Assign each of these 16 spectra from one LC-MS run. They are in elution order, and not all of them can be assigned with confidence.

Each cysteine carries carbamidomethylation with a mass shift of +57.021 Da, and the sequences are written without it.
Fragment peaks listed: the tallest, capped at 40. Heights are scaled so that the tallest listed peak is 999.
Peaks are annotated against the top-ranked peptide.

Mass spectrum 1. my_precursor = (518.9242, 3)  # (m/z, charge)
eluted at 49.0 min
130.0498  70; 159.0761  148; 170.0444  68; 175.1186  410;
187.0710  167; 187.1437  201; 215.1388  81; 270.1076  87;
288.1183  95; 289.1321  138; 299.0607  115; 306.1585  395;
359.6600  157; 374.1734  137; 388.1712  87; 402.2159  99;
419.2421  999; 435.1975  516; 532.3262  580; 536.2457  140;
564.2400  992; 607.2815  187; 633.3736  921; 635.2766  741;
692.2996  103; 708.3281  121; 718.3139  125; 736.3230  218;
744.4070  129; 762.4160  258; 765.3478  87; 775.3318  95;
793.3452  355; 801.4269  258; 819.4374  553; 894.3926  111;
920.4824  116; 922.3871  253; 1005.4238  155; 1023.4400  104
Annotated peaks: 175.1186 -> y1, 306.1585 -> y2, 419.2421 -> y3, 532.3262 -> y4, 633.3736 -> y5, 762.4160 -> y6, 819.4374 -> y7, 920.4824 -> y8, 435.1975 -> b3, 564.2400 -> b4, 635.2766 -> b5, 736.3230 -> b6, 793.3452 -> b7, 922.3871 -> b8, 1023.4400 -> b9, 289.1321 -> y2-NH3, 402.2159 -> y3-NH3, 744.4070 -> y6-H2O, 801.4269 -> y7-H2O, 718.3139 -> b6-H2O, 359.6600 -> b6-H2O 2+, 775.3318 -> b7-H2O, 388.1712 -> b7-H2O 2+, 1005.4238 -> b9-H2O, 536.2457 -> a4, 607.2815 -> a5, 708.3281 -> a6, 765.3478 -> a7, 894.3926 -> a8, 159.0761 -> int TG, 187.0710 -> int GE, 187.1437 -> int TL-CO, 215.1388 -> int TL, 270.1076 -> int TGE-H2O, 288.1183 -> int TGE
ID: RYDEATGETLLMR (almost certain)
Elemental formula: C65H107N19O23S

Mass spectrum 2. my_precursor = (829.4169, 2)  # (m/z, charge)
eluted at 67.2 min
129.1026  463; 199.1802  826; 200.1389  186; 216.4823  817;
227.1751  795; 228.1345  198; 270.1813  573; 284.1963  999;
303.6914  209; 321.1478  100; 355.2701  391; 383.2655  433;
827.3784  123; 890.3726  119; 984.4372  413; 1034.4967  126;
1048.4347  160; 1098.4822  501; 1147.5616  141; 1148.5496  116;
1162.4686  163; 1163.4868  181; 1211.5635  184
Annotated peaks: 890.3726 -> y7, 1048.4347 -> y9, 227.1751 -> b2, 284.1963 -> b3, 383.2655 -> b4, 129.1026 -> y1-H2O, 984.4372 -> y9-CH4SO, 1098.4822 -> y10-CH4SO, 1211.5635 -> y11-CH4SO, 199.1802 -> a2, 355.2701 -> a4, 200.1389 -> int LN-CO, 228.1345 -> int LN, 270.1813 -> int LGV
ID: ILGVLNGTSNFM(+15.99)M(+15.99)TK (highly likely)
Elemental formula: C71H120N18O23S2

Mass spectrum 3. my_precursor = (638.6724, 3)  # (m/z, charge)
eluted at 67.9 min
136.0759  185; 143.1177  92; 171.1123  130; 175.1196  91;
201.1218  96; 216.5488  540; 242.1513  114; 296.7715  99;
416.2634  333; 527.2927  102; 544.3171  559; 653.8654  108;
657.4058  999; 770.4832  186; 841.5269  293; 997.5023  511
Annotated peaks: 175.1196 -> y1, 416.2634 -> y4, 544.3171 -> y5, 657.4058 -> y6, 770.4832 -> y7, 841.5269 -> y8, 527.2927 -> y5-NH3, 143.1177 -> int GL-CO, 171.1123 -> int GL, 242.1513 -> int LQ
ID: DENNKVSASQAILQGLAR (highly likely)
Elemental formula: C79H136N26O29

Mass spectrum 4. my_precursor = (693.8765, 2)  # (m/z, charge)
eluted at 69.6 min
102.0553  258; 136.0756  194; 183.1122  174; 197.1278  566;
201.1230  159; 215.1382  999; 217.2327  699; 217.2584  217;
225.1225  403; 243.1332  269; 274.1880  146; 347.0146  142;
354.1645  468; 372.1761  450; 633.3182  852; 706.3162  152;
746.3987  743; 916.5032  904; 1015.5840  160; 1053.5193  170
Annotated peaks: 633.3182 -> y6, 746.3987 -> y7, 916.5032 -> y9, 1015.5840 -> y10, 243.1332 -> b2, 372.1761 -> b3, 225.1225 -> b2-H2O, 354.1645 -> b3-H2O, 102.0553 -> a1, 215.1382 -> a2
ID: EIEVGILGNTDVK (highly likely)
Elemental formula: C60H103N15O22

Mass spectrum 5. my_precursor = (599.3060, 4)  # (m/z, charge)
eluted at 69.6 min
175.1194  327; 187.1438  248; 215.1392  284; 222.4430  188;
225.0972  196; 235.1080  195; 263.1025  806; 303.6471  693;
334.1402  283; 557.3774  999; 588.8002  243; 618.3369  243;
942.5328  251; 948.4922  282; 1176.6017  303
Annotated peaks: 175.1194 -> y1, 618.3369 -> y4, 948.4922 -> y7, 1176.6017 -> y9, 588.8002 -> y9 2+, 263.1025 -> b2, 334.1402 -> b3, 235.1080 -> a2, 187.1438 -> int LT-CO, 215.1392 -> int LT
ID: FDAVLTDNGATIVESKDWEKR (highly likely)
Elemental formula: C105H164N28O36

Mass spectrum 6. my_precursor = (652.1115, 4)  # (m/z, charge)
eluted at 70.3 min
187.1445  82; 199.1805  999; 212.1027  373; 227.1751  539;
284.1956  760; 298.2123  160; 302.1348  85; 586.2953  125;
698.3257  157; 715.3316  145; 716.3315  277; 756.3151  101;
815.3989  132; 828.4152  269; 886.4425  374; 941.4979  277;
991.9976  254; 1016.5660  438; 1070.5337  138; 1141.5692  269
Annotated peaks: 1016.5660 -> y9, 886.4425 -> y16 2+, 991.9976 -> y18 2+, 227.1751 -> b2, 298.2123 -> b3, 199.1805 -> a2, 212.1027 -> int PN, 284.1956 -> int IAV
ID: IIAVLIPNPEDKDGNPPKEAYALK (about even)
Likely interfering peptide: TLNHSYVNSSDFTAELLEHTNSK [z=4] - 586.2953 -> y5, 715.3316 -> y6, 716.3315 -> b6, 815.3989 -> b7, 828.4152 -> y7, 941.4979 -> y8

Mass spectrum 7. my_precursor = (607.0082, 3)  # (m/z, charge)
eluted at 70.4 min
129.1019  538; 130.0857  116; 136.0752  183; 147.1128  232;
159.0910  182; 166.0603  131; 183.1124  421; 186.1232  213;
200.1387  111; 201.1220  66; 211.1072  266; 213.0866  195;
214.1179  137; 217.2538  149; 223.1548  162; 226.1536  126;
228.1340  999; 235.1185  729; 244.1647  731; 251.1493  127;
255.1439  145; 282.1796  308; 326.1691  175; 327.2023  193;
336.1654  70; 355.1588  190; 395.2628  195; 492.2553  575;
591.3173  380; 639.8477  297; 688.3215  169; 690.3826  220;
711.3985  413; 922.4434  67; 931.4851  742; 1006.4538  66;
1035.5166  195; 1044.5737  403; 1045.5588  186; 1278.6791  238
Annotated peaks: 147.1128 -> y1, 244.1647 -> y2, 711.3985 -> y6, 931.4851 -> y8, 1044.5737 -> y9, 591.3173 -> y10 2+, 1278.6791 -> y11, 639.8477 -> y11 2+, 228.1340 -> b2, 327.2023 -> b3, 129.1019 -> y1-H2O, 130.0857 -> y1-NH3, 226.1536 -> y2-H2O, 211.1072 -> b2-NH3, 200.1387 -> a2, 186.1232 -> int NV-CO, 214.1179 -> int NV, 223.1548 -> int HI-CO, 235.1185 -> int PH, 251.1493 -> int HI, 336.1654 -> int TPH, 355.1588 -> int PEQ, 136.0752 -> immonium Y
ID: LNVITPHIGYPEQLPK (almost certain)
Elemental formula: C85H135N21O23

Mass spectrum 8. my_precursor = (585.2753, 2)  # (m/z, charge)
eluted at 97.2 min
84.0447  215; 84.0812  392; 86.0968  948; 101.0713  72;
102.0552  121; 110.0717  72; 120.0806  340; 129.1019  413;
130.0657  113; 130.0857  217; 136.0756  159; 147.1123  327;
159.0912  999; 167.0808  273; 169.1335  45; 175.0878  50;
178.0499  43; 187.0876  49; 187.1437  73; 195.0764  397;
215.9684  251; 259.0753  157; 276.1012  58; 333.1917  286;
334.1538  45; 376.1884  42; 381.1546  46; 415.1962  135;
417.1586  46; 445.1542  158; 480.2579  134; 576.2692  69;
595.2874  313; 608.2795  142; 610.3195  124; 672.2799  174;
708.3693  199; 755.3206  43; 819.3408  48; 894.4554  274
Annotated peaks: 147.1123 -> y1, 333.1917 -> y2, 480.2579 -> y3, 595.2874 -> y4, 708.3693 -> y5, 894.4554 -> y6, 276.1012 -> b2, 129.1019 -> y1-H2O, 130.0857 -> y1-NH3, 259.0753 -> b2-NH3, 445.1542 -> b3-NH3, 672.2799 -> b5-H2O, 819.3408 -> b6-H2O, 101.0713 -> a1, 576.2692 -> parent-H2O 2+, 334.1538 -> int FW, 376.1884 -> int LDF, 415.1962 -> int WLD, 84.0447 -> immonium Q-NH3, 84.0812 -> immonium K-NH3, 86.0968 -> immonium L/I, 120.0806 -> immonium F, 159.0912 -> immonium W
ID: QM(+15.99)WLDFWK (almost certain)
Elemental formula: C57H76N12O13S

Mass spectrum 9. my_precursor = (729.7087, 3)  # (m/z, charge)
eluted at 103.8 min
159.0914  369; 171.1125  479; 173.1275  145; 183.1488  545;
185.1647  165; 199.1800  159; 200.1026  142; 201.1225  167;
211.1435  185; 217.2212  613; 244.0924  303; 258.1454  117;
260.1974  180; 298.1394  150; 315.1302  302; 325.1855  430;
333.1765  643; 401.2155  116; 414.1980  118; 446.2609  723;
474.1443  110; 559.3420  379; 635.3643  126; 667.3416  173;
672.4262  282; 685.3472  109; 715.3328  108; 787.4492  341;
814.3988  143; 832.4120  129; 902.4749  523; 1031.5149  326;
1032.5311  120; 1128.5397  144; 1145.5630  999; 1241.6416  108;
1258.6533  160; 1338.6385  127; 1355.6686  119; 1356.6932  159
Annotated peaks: 333.1765 -> y3, 446.2609 -> y4, 559.3420 -> y5, 672.4262 -> y6, 787.4492 -> y7, 902.4749 -> y8, 1031.5149 -> y9, 1145.5630 -> y10, 1258.6533 -> y11, 171.1125 -> b2, 685.3472 -> b7, 832.4120 -> b8, 258.1454 -> y2-H2O, 1128.5397 -> y10-NH3, 1241.6416 -> y11-NH3, 667.3416 -> b7-H2O, 814.3988 -> b8-H2O, 173.1275 -> int VT-CO, 183.1488 -> int PL-CO, 200.1026 -> int AQ, 201.1225 -> int VT, 211.1435 -> int PL, 244.0924 -> int QD, 315.1302 -> int AQD, 325.1855 -> int PLN, 414.1980 -> int VAQD, 474.1443 -> int NEDD
ID: AVAQDVTFPLNEDDIILGEK (almost certain)
Elemental formula: C97H155N23O34

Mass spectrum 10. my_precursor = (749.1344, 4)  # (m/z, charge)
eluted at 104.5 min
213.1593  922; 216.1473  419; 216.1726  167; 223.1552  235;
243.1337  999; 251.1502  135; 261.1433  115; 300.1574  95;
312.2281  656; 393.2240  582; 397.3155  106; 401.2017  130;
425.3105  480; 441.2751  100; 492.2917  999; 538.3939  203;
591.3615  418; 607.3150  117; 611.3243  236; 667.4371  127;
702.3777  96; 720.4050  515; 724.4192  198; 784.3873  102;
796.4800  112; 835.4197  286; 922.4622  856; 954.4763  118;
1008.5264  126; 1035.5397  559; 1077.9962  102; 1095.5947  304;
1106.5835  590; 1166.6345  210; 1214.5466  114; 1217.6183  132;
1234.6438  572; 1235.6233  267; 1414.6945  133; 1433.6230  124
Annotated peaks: 393.2240 -> y3, 492.2917 -> y4, 591.3615 -> y5, 720.4050 -> y6, 922.4622 -> y8, 1035.5397 -> y9, 1106.5835 -> y10, 1234.6438 -> y11, 954.4763 -> y17 2+, 1217.6183 -> y11-NH3, 243.1337 -> int LE, 300.1574 -> int GLE, 401.2017 -> int TGLE
ID: VVTGLELKDMSDDDLKQALSDEVVFAR (highly likely)
Elemental formula: C129H213N33O46S

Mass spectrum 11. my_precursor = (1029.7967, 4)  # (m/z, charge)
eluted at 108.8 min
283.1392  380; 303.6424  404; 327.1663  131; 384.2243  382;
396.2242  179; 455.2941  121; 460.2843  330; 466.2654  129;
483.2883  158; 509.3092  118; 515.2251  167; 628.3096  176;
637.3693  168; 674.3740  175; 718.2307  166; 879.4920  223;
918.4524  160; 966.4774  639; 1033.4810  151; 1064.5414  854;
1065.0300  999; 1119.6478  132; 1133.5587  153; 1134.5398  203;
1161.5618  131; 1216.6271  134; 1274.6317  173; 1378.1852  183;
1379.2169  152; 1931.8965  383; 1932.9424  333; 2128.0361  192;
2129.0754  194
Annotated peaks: 460.2843 -> y4, 674.3740 -> y6, 918.4524 -> y8, 1033.4810 -> y9, 1161.5618 -> y10, 1274.6317 -> y11, 966.4774 -> y17 2+, 2128.0361 -> y19, 1064.5414 -> y19 2+, 1378.1852 -> y25 2+, 483.2883 -> b5, 1119.6478 -> b11, 466.2654 -> b5-NH3, 455.2941 -> a5, 283.1392 -> int PAN, 327.1663 -> int PTQ, 384.2243 -> int NVGL, 396.2242 -> int LPAN, 515.2251 -> int PTQGM, 628.3096 -> int PTQGMI
ID: VNVGLPANLLQIEPTQGMIPVPSESKEIKDEDVDSVVR (highly likely)
Elemental formula: C179H299N47O61S

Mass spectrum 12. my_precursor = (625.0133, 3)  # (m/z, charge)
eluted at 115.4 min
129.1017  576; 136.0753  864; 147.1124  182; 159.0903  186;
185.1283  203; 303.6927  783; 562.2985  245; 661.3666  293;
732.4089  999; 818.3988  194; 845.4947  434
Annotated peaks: 147.1124 -> y1, 562.2985 -> y5, 661.3666 -> y6, 732.4089 -> y7, 845.4947 -> y8, 818.3988 -> b8, 129.1017 -> a2, 185.1283 -> int AI, 136.0753 -> immonium Y
ID: VGYAIANEPLIAVMNAVK (highly likely)
Elemental formula: C85H141N21O24S

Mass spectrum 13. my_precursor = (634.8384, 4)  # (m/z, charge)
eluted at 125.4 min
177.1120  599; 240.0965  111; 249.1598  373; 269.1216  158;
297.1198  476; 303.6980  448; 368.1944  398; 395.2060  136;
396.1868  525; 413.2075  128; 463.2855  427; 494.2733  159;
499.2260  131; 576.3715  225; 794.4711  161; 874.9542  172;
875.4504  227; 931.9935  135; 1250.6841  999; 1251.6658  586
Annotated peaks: 463.2855 -> y4, 576.3715 -> y5, 794.4711 -> y7, 1250.6841 -> y11, 874.9542 -> y15 2+, 413.2075 -> b5, 240.0965 -> b3-NH3, 297.1198 -> b4-NH3, 395.2060 -> b5-H2O, 396.1868 -> b5-NH3, 494.2733 -> b6-H2O, 499.2260 -> int DVFH, 875.4504 -> y15 2+ isotope
ID: QGAGVVYLDVFHPDIMAFLSTKK (highly likely)
Elemental formula: C118H182N28O32S

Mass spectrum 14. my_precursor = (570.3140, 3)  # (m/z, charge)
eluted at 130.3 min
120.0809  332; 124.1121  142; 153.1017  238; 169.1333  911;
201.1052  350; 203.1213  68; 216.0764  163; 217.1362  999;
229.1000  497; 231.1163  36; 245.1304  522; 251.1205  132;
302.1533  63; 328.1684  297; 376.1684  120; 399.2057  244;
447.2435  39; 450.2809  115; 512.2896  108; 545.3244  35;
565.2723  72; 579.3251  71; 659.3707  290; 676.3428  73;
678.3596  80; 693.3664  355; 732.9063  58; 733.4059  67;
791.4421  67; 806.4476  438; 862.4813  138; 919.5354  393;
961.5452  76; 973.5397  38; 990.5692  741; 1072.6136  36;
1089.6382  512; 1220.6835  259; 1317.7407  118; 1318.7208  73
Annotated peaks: 450.2809 -> y3, 579.3251 -> y4, 693.3664 -> y5, 806.4476 -> y6, 919.5354 -> y7, 990.5692 -> y8, 1089.6382 -> y9, 545.3244 -> y9 2+, 1220.6835 -> y10, 1317.7407 -> y11, 659.3707 -> y11 2+, 732.9063 -> y12 2+, 245.1304 -> b2, 676.3428 -> y5-NH3, 973.5397 -> y8-NH3, 1072.6136 -> y9-NH3, 217.1362 -> a2, 201.1052 -> int PM-CO, 203.1213 -> int MV-CO, 229.1000 -> int PM, 231.1163 -> int MV, 302.1533 -> int MVA, 328.1684 -> int PMV, 376.1684 -> int MFP, 399.2057 -> int PMVA, 512.2896 -> int PMVAL, 120.0809 -> immonium F, 733.4059 -> y12 2+ isotope
ID: IMFPMVALLNEFRK (almost certain)
Elemental formula: C80H129N19O18S2

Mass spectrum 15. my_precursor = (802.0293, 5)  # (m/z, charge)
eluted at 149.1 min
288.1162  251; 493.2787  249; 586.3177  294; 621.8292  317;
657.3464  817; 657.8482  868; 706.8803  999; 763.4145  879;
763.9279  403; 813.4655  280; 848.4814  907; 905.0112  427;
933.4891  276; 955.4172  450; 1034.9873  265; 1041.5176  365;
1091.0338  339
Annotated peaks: 493.2787 -> y10 2+, 586.3177 -> y12 2+, 621.8292 -> y13 2+, 657.3464 -> y14 2+, 763.4145 -> y16 2+, 848.4814 -> y18 2+, 905.0112 -> y19 2+, 706.8803 -> b13 2+, 1041.5176 -> b20-NH3 2+, 1091.0338 -> b21-NH3 2+, 657.8482 -> y14 2+ isotope
ID: ENPVVINTIASHHGDVEAQSVIAVLVAAADALSSARPGAR (about even)

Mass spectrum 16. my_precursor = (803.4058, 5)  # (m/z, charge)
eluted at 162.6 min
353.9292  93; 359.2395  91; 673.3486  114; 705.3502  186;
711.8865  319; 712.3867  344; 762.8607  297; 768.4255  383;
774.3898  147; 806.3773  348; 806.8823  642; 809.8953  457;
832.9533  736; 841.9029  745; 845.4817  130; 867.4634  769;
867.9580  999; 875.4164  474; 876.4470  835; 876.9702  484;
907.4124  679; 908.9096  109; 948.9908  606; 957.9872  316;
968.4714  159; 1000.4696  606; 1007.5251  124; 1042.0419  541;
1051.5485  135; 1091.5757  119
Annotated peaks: 359.2395 -> y3, 705.3502 -> y11 2+, 762.8607 -> y12 2+, 806.3773 -> y13 2+, 841.9029 -> y14 2+, 907.4124 -> y15 2+, 1000.4696 -> y17 2+, 711.8865 -> b14 2+, 768.4255 -> b15 2+, 832.9533 -> b16 2+, 876.4470 -> b17 2+, 957.9872 -> b18 2+, 1007.5251 -> b19 2+, 673.3486 -> y11-CH4SO 2+, 809.8953 -> y14-CH4SO 2+, 875.4164 -> y15-CH4SO 2+, 968.4714 -> y17-CH4SO 2+, 867.4634 -> b17-H2O 2+, 867.9580 -> b17-NH3 2+, 948.9908 -> b18-H2O 2+, 1042.0419 -> b20-H2O 2+, 1091.5757 -> b21-H2O 2+, 712.3867 -> b14 2+ isotope, 806.8823 -> y13 2+ isotope
ID: RTVALSGLDTLSHALESYVSVMASDFTRPWSM(+15.99)EAIR (highly likely)
Elemental formula: C175H278N48O56S2

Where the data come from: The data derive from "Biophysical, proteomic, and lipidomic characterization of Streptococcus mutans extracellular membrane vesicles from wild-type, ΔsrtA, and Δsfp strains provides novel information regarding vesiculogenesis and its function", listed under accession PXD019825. Origin (species): Streptococcus mutans serotype C. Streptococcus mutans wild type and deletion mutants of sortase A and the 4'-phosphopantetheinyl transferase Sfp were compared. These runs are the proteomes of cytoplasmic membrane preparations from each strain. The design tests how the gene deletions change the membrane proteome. Sample details: material: cytoplasmic membrane; medium: Terleckyj defined medium; genotype: sfp deletion. Peptides were produced with trypsin as the protease. Acquisition instrument: Q Exactive HF.